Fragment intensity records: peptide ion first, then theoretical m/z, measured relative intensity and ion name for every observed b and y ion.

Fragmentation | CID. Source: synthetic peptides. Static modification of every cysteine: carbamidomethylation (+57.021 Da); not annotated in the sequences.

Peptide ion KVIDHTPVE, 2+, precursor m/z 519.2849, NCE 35
m/z=228.171 | rel_int=3 | label=b2
m/z=247.129 | rel_int=5 | label=y2
m/z=341.255 | rel_int=4 | label=b3
m/z=344.182 | rel_int=25 | label=y3
m/z=396.224 | rel_int=5 | label=b7^2+
m/z=445.229 | rel_int=5 | label=y4
m/z=445.758 | rel_int=100 | label=b8^2+
m/z=455.237 | rel_int=4 | label=y8^2+
m/z=456.282 | rel_int=10 | label=b4
m/z=582.288 | rel_int=4 | label=y5
m/z=593.341 | rel_int=8 | label=b5
m/z=694.388 | rel_int=26 | label=b6
m/z=697.315 | rel_int=6 | label=y6
m/z=791.441 | rel_int=3 | label=b7
m/z=810.399 | rel_int=10 | label=y7
m/z=890.509 | rel_int=7 | label=b8
m/z=909.468 | rel_int=7 | label=y8

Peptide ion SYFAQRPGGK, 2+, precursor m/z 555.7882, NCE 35
m/z=204.134 | rel_int=1 | label=y2
m/z=251.103 | rel_int=17 | label=b2
m/z=261.156 | rel_int=1 | label=y3
m/z=321.688 | rel_int=2 | label=y6^2+
m/z=357.206 | rel_int=5 | label=y7^2+
m/z=358.208 | rel_int=24 | label=y4
m/z=398.171 | rel_int=16 | label=b3
m/z=430.741 | rel_int=100 | label=y8^2+
m/z=469.208 | rel_int=6 | label=b4
m/z=512.272 | rel_int=12 | label=y9^2+
m/z=514.310 | rel_int=23 | label=y5
m/z=597.267 | rel_int=1 | label=b5
m/z=642.368 | rel_int=24 | label=y6
m/z=713.405 | rel_int=51 | label=y7
m/z=753.368 | rel_int=29 | label=b6
m/z=860.474 | rel_int=45 | label=y8
m/z=907.442 | rel_int=2 | label=b8
m/z=964.464 | rel_int=3 | label=b9

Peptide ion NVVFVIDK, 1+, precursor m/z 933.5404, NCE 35
m/z=313.187 | rel_int=40 | label=b3
m/z=375.224 | rel_int=28 | label=y3
m/z=460.255 | rel_int=80 | label=b4
m/z=474.292 | rel_int=36 | label=y4
m/z=559.324 | rel_int=100 | label=b5
m/z=621.361 | rel_int=72 | label=y5
m/z=672.408 | rel_int=45 | label=b6
m/z=720.429 | rel_int=58 | label=y6
m/z=787.435 | rel_int=31 | label=b7
m/z=819.497 | rel_int=3 | label=y7

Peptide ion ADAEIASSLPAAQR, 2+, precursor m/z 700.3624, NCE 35
m/z=303.178 | rel_int=4 | label=y2
m/z=374.215 | rel_int=3 | label=y3
m/z=387.151 | rel_int=5 | label=b4
m/z=445.252 | rel_int=2 | label=y4
m/z=500.235 | rel_int=12 | label=b5
m/z=542.305 | rel_int=100 | label=y5
m/z=571.272 | rel_int=15 | label=b6
m/z=655.389 | rel_int=24 | label=y6
m/z=658.304 | rel_int=8 | label=b7
m/z=742.421 | rel_int=19 | label=y7
m/z=745.336 | rel_int=10 | label=b8
m/z=829.453 | rel_int=30 | label=y8
m/z=858.420 | rel_int=29 | label=b9
m/z=900.490 | rel_int=29 | label=y9
m/z=1013.574 | rel_int=6 | label=y10
m/z=1026.510 | rel_int=1 | label=b11
m/z=1097.547 | rel_int=3 | label=b12
m/z=1225.606 | rel_int=2 | label=b13

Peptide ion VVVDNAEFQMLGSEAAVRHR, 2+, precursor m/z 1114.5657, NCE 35
m/z=709.422 | rel_int=6 | label=y6
m/z=751.388 | rel_int=15 | label=y13^2+
m/z=815.910 | rel_int=1 | label=y14^2+
m/z=851.428 | rel_int=4 | label=y15^2+
m/z=908.450 | rel_int=100 | label=y16^2+
m/z=965.963 | rel_int=8 | label=y17^2+
m/z=982.518 | rel_int=2 | label=y9
m/z=1015.497 | rel_int=2 | label=y18^2+
m/z=1916.953 | rel_int=2 | label=b18

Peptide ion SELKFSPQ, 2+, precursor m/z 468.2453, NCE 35
m/z=147.076 | rel_int=5 | label=y1
m/z=217.082 | rel_int=51 | label=b2
m/z=244.129 | rel_int=52 | label=y2
m/z=330.166 | rel_int=12 | label=b3
m/z=331.161 | rel_int=10 | label=y3
m/z=360.208 | rel_int=1 | label=y6^2+
m/z=395.211 | rel_int=4 | label=b7^2+
m/z=424.729 | rel_int=2 | label=y7^2+
m/z=458.261 | rel_int=8 | label=b4
m/z=478.230 | rel_int=7 | label=y4
m/z=605.329 | rel_int=7 | label=b5
m/z=606.325 | rel_int=30 | label=y5
m/z=692.361 | rel_int=48 | label=b6
m/z=719.409 | rel_int=100 | label=y6
m/z=789.414 | rel_int=9 | label=b7

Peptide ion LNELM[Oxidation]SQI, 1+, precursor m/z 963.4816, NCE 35
m/z=347.193 | rel_int=2 | label=y3
m/z=357.177 | rel_int=7 | label=b3
m/z=470.261 | rel_int=6 | label=b4
m/z=494.228 | rel_int=20 | label=y4
m/z=607.312 | rel_int=13 | label=y5
m/z=617.296 | rel_int=37 | label=b5
m/z=704.328 | rel_int=16 | label=b6
m/z=736.355 | rel_int=9 | label=y6
m/z=832.387 | rel_int=100 | label=b7
m/z=850.398 | rel_int=5 | label=y7

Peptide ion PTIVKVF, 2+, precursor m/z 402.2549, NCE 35
m/z=393.250 | rel_int=33 | label=y3
m/z=492.318 | rel_int=33 | label=y4
m/z=605.402 | rel_int=100 | label=y5
m/z=706.450 | rel_int=33 | label=y6

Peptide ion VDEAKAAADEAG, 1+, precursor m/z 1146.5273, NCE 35
m/z=344.145 | rel_int=1 | label=b3
m/z=415.182 | rel_int=11 | label=b4
m/z=543.277 | rel_int=12 | label=b5
m/z=604.257 | rel_int=3 | label=y7
m/z=614.314 | rel_int=34 | label=b6
m/z=685.352 | rel_int=31 | label=b7
m/z=732.352 | rel_int=16 | label=y8
m/z=756.389 | rel_int=46 | label=b8
m/z=803.389 | rel_int=20 | label=y9
m/z=871.416 | rel_int=66 | label=b9
m/z=932.432 | rel_int=57 | label=y10
m/z=1000.458 | rel_int=69 | label=b10
m/z=1047.459 | rel_int=1 | label=y11
m/z=1071.495 | rel_int=100 | label=b11

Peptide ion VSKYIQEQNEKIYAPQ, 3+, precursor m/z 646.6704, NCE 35
m/z=244.129 | rel_int=14 | label=y2
m/z=315.166 | rel_int=3 | label=y3
m/z=591.314 | rel_int=2 | label=y5
m/z=610.301 | rel_int=2 | label=y10^2+
m/z=674.331 | rel_int=1 | label=y11^2+
m/z=719.409 | rel_int=4 | label=y6
m/z=730.891 | rel_int=4 | label=b12^2+
m/z=812.422 | rel_int=17 | label=b13^2+
m/z=848.451 | rel_int=100 | label=y7
m/z=896.467 | rel_int=7 | label=b15^2+
m/z=976.510 | rel_int=1 | label=b8

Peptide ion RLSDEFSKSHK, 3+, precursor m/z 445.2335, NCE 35
m/z=147.113 | rel_int=5 | label=y1
m/z=293.669 | rel_int=3 | label=y5^2+
m/z=367.203 | rel_int=21 | label=y6^2+
m/z=371.204 | rel_int=5 | label=y3
m/z=418.201 | rel_int=5 | label=b7^2+
m/z=431.725 | rel_int=31 | label=y7^2+
m/z=472.251 | rel_int=79 | label=b4
m/z=482.248 | rel_int=3 | label=b8^2+
m/z=499.299 | rel_int=5 | label=y4
m/z=586.331 | rel_int=13 | label=y5
m/z=594.294 | rel_int=100 | label=b10^2+
m/z=601.294 | rel_int=54 | label=b5
m/z=748.362 | rel_int=10 | label=b6
m/z=835.394 | rel_int=5 | label=b7